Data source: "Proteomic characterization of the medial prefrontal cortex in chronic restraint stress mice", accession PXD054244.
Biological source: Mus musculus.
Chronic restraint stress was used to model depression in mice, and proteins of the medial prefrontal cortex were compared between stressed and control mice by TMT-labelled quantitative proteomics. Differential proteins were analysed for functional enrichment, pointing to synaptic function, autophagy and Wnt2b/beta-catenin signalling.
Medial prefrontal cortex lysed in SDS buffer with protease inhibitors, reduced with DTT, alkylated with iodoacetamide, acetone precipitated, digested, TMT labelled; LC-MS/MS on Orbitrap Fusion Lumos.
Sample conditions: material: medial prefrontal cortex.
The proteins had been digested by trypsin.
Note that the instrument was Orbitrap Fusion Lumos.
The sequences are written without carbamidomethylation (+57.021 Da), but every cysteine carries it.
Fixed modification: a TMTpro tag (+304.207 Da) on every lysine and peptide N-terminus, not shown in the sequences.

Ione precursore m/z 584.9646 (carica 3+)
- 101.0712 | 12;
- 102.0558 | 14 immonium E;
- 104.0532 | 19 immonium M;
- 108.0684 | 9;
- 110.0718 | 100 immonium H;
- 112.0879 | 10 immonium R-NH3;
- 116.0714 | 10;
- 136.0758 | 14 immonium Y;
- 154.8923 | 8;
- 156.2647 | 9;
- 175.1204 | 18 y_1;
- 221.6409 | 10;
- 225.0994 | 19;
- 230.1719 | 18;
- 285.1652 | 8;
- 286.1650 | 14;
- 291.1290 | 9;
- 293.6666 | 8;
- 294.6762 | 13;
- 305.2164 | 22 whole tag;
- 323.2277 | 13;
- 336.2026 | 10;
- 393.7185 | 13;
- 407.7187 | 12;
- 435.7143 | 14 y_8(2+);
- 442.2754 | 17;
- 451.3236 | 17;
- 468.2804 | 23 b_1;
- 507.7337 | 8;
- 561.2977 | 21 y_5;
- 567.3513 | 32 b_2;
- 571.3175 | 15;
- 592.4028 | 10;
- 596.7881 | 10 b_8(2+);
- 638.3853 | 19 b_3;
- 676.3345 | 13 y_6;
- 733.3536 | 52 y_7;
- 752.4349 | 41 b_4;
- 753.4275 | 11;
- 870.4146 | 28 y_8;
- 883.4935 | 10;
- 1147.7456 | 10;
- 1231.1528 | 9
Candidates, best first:
#1 YVANMHGDETVGR, very high
Molecular formula: C68[13C]7H118N20[15N]2O24S
Monoisotopic mass: 1751.8586 Da
Error: +7.6 ppm
Bond coverage: 9 of 12
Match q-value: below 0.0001
Observed mass: 1751.872 Da